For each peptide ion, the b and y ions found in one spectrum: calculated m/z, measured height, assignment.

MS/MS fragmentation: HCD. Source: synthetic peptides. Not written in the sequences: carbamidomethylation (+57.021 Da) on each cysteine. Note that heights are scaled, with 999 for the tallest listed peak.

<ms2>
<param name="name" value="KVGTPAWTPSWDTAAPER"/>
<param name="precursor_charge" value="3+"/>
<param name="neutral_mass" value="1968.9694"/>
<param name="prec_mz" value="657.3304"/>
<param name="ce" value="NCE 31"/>
<mz_array>175.119 201.111 228.171 242.150 304.162 322.672 370.708 386.240 401.214 421.232 472.251 543.289 554.330 565.267 615.791 644.336 740.409 759.363 841.457 945.442 1025.542 1032.474 1129.527</mz_array>
<intensity_array>180 50 20 30 20 20 50 180 609 30 749 759 300 440 120 959 450 999 629 360 190 350 599</intensity_array>
<ann>"y1" "y3^2" "b2" "b5^2" "y2" "y6^2" "b7^2" "b4" "y3" "b8^2" "y4" "y5" "b6" "y10^2" "y11^2" "y6" "b7" "y7" "b8" "y8" "b10" "y9" "y10"</ann>
</ms2>

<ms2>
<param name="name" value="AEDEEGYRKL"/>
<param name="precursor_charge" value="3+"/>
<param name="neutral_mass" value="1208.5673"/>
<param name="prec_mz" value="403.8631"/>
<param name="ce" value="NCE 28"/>
<mz_array>132.102 201.087 260.197 316.114 318.695 383.216 416.298 447.738 505.251 569.772 579.361 636.383 765.425 894.468 1009.495</mz_array>
<intensity_array>40 250 40 30 110 170 110 230 999 390 120 769 559 100 30</intensity_array>
<ann>"y1" "b2" "y2" "b3" "y5^2" "y6^2" "y3" "y7^2" "y8^2" "y9^2" "y4" "y5" "y6" "y7" "y8"</ann>
</ms2>

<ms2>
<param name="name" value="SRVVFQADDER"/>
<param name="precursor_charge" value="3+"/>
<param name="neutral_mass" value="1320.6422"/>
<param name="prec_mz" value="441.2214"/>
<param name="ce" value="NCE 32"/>
<mz_array>175.119 244.140 295.176 304.162 343.209 419.188 442.277 534.215 589.346 605.253 717.404 733.311 880.380</mz_array>
<intensity_array>200 110 40 869 250 260 999 380 500 669 130 100 20</intensity_array>
<ann>"y1" "b2" "b5^2" "y2" "b3" "y3" "b4" "y4" "b5" "y5" "b6" "y6" "y7"</ann>
</ms2>

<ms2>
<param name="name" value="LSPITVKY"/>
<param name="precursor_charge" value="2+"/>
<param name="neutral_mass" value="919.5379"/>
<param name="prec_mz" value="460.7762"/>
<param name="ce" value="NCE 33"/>
<mz_array>182.081 201.123 298.176 310.176 312.192 360.718 404.234 409.245 411.260 510.292 623.376 720.429 807.461</mz_array>
<intensity_array>320 380 30 569 420 999 40 130 180 689 310 430 80</intensity_array>
<ann>"y1" "b2" "b3" "y2" "y5^2" "y6^2" "y7^2" "y3" "b4" "y4" "y5" "y6" "y7"</ann>
</ms2>

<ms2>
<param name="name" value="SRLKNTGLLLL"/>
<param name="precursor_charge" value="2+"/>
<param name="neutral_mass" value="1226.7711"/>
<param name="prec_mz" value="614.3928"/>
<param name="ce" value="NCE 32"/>
<mz_array>132.102 244.140 245.186 350.709 357.224 358.270 379.219 435.761 485.319 492.303 548.846 599.362 700.410 757.432 870.516 983.600 1096.684</mz_array>
<intensity_array>80 70 410 30 70 30 60 659 150 999 350 180 100 130 699 939 80</intensity_array>
<ann>"y1" "b2" "y2" "b6^2" "b3" "y3" "b7^2" "b8^2" "b4" "b9^2" "b10^2" "b5" "b6" "b7" "b8" "b9" "b10"</ann>
</ms2>

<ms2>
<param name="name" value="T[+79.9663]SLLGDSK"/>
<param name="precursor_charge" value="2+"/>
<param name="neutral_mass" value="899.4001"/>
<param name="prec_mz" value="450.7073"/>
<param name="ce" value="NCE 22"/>
<mz_array>147.113 234.145 269.053 316.684 349.172 360.200 382.137 406.193 519.277 632.361 719.393</mz_array>
<intensity_array>50 959 40 130 40 170 150 629 999 410 749</intensity_array>
<ann>"y1" "y2" "b2" "y6^2" "y3" "y7^2" "b3" "y4" "y5" "y6" "y7"</ann>
</ms2>